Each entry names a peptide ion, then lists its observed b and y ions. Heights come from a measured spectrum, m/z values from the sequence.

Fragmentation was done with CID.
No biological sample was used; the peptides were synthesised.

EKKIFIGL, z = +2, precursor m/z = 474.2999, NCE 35
[189.123, 100] <y2>
[258.145, 3] <b2>
[302.207, 25] <y3>
[380.242, 3] <b6^2>
[386.240, 100] <b3>
[408.753, 40] <b7^2>
[409.779, 72] <y7^2>
[449.276, 20] <y4>
[499.324, 12] <b4>
[562.360, 10] <y5>
[646.392, 10] <b5>
[690.455, 77] <y6>
[759.476, 27] <b6>
[816.498, 18] <b7>
[818.550, 3] <y7>

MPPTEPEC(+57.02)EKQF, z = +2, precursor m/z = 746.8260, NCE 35
[229.101, 2] <b2>
[294.145, 6] <y2>
[326.153, 2] <b3>
[422.240, 7] <y3>
[427.201, 5] <b4>
[551.282, 2] <y4>
[556.244, 36] <b5>
[600.257, 3] <b10^2>
[632.779, 40] <y10^2>
[653.296, 3] <b6>
[664.286, 24] <b11^2>
[681.306, 100] <y11^2>
[711.313, 21] <y5>
[782.339, 4] <b7>
[937.408, 58] <y7>
[942.370, 3] <b8>
[1066.451, 4] <y8>
[1071.412, 7] <b9>
[1167.499, 3] <y9>
[1199.507, 27] <b10>
[1264.551, 47] <y10>
[1361.604, 2] <y11>

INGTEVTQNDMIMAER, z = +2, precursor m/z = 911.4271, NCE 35
[304.162, 4] <y2>
[375.199, 9] <y3>
[506.239, 37] <y4>
[515.246, 2] <b5>
[614.314, 6] <b6>
[619.323, 13] <y5>
[654.308, 1] <y11^2>
[715.362, 1] <b7>
[718.829, 1] <y12^2>
[750.364, 11] <y6>
[769.353, 2] <y13^2>
[797.864, 12] <y14^2>
[843.421, 7] <b8>
[854.885, 4] <y15^2>
[865.391, 16] <y7>
[957.464, 3] <b9>
[979.434, 32] <y8>
[1072.491, 5] <b10>
[1107.492, 29] <y9>
[1203.531, 6] <b11>
[1208.540, 100] <y10>
[1307.608, 32] <y11>
[1316.615, 13] <b12>
[1436.651, 13] <y12>
[1447.656, 6] <b13>
[1518.693, 3] <b14>
[1537.698, 3] <y13>
[1594.720, 4] <y14>
[1647.735, 4] <b15>

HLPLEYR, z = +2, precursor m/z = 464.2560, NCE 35
[251.150, 54] <b2>
[338.182, 13] <y2>
[339.184, 3] <y5^2>
[395.727, 2] <y6^2>
[590.330, 10] <b5>
[677.362, 100] <y5>
[790.446, 4] <y6>

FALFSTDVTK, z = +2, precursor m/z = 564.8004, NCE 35
[219.113, 57] <b2>
[248.160, 6] <y2>
[332.197, 43] <b3>
[347.229, 10] <y3>
[455.748, 30] <y8^2>
[462.256, 13] <y4>
[479.265, 28] <b4>
[491.266, 3] <y9^2>
[650.336, 78] <y6>
[667.345, 1] <b6>
[782.372, 7] <b7>
[797.404, 100] <y7>
[881.440, 5] <b8>
[910.488, 72] <y8>
[981.525, 6] <y9>
[982.488, 5] <b9>

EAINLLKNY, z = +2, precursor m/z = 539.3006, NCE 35
[182.081, 29] <y1>
[201.087, 13] <b2>
[269.155, 3] <y4^2>
[296.124, 81] <y2>
[314.171, 10] <b3>
[325.697, 2] <y5^2>
[382.719, 7] <y6^2>
[391.742, 5] <b7^2>
[424.219, 100] <y3>
[428.214, 17] <b4>
[439.261, 24] <y7^2>
[448.764, 35] <b8^2>
[650.387, 30] <y5>
[654.382, 48] <b6>
[764.430, 63] <y6>
[782.477, 43] <b7>
[877.514, 16] <y7>
[896.520, 57] <b8>
[948.551, 2] <y8>

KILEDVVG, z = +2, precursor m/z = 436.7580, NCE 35
[175.108, 43] <y2>
[242.186, 23] <b2>
[274.176, 8] <y3>
[349.708, 2] <b6^2>
[355.270, 31] <b3>
[389.203, 21] <y4>
[399.242, 2] <b7^2>
[484.313, 30] <b4>
[518.246, 32] <y5>
[599.340, 13] <b5>
[631.330, 25] <y6>
[698.408, 100] <b6>

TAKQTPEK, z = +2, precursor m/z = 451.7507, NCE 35
[147.113, 8] <y1>
[173.092, 11] <b2>
[276.155, 5] <y2>
[301.187, 4] <b3>
[365.708, 100] <y6^2>
[373.208, 34] <y3>
[378.698, 5] <b7^2>
[401.227, 33] <y7^2>
[429.246, 66] <b4>
[474.256, 34] <y4>
[530.293, 11] <b5>
[602.314, 49] <y5>
[627.346, 1] <b6>
[730.409, 54] <y6>
[756.389, 11] <b7>
[801.446, 4] <y7>

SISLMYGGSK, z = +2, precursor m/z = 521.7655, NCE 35
[201.123, 19] <b2>
[288.155, 5] <b3>
[291.166, 1] <y3>
[348.188, 6] <y4>
[401.239, 3] <b4>
[421.707, 7] <y8^2>
[511.251, 14] <y5>
[532.280, 2] <b5>
[642.292, 21] <y6>
[695.343, 2] <b6>
[755.376, 10] <y7>
[842.408, 100] <y8>

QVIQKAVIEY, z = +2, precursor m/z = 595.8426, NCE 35
[182.081, 14] <y1>
[228.134, 10] <b2>
[311.124, 29] <y2>
[341.218, 7] <b3>
[361.708, 1] <y6^2>
[424.208, 33] <y3>
[425.737, 7] <y7^2>
[440.784, 5] <b8^2>
[469.277, 8] <b4>
[482.279, 12] <y8^2>
[505.306, 100] <b9^2>
[523.276, 7] <y4>
[668.409, 5] <b6>
[722.408, 18] <y6>
[767.477, 39] <b7>
[850.467, 16] <y7>
[880.561, 67] <b8>
[963.551, 35] <y8>
[1009.604, 11] <b9>

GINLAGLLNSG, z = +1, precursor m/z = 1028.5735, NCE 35
[398.240, 3] <b4>
[469.277, 6] <b5>
[503.282, 3] <y5>
[526.298, 5] <b6>
[560.304, 14] <y6>
[631.341, 12] <y7>
[639.382, 54] <b7>
[744.425, 6] <y8>
[752.466, 92] <b8>
[858.468, 18] <y9>
[866.509, 48] <b9>
[953.541, 100] <b10>

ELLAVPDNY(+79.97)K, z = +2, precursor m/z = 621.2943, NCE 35
[243.134, 5] <b2>
[356.218, 4] <b3>
[358.636, 2] <y5^2>
[390.142, 3] <y2>
[408.170, 2] <y6^2>
[427.255, 9] <b4>
[443.689, 3] <y7^2>
[500.231, 12] <y8^2>
[504.185, 5] <y3>
[526.324, 33] <b5>
[556.773, 7] <y9^2>
[716.265, 100] <y5>
[738.403, 1] <b7>
[815.333, 24] <y6>
[852.446, 2] <b8>
[886.371, 16] <y7>
[999.455, 7] <y8>
[1095.476, 4] <b9>
[1112.539, 2] <y9>

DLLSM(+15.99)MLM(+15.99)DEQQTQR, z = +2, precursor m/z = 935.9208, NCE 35
[303.178, 9] <y2>
[342.202, 2] <b3>
[404.225, 44] <y3>
[429.234, 3] <b4>
[532.284, 47] <y4>
[576.270, 10] <b5>
[648.290, 4] <y10^2>
[660.342, 51] <y5>
[707.310, 16] <b6>
[721.807, 16] <y11^2>
[765.323, 72] <y12^2>
[789.385, 31] <y6>
[820.394, 28] <b7>
[821.865, 38] <y13^2>
[878.407, 3] <y14^2>
[904.412, 100] <y7>
[967.430, 26] <b8>
[1051.447, 80] <y8>
[1082.457, 17] <b9>
[1164.531, 50] <y9>
[1211.499, 33] <b10>
[1295.572, 38] <y10>
[1339.558, 33] <b11>
[1442.607, 10] <y11>
[1467.616, 43] <b12>
[1529.639, 12] <y12>
[1568.664, 13] <b13>
[1696.723, 16] <b14>

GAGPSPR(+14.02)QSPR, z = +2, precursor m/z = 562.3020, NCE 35
[175.119, 7] <y1>
[272.172, 24] <y2>
[329.193, 4] <y5^2>
[359.204, 36] <y3>
[370.172, 11] <b5>
[377.720, 18] <y6^2>
[421.236, 2] <y7^2>
[426.720, 8] <b9^2>
[467.225, 11] <b6>
[469.762, 15] <y8^2>
[475.246, 18] <b10^2>
[487.262, 35] <y4>
[498.273, 49] <y9^2>
[533.791, 100] <y10^2>
[637.342, 13] <b7>
[754.432, 24] <y6>
[765.400, 20] <b8>
[852.432, 33] <b9>
[938.517, 2] <y8>
[949.485, 7] <b10>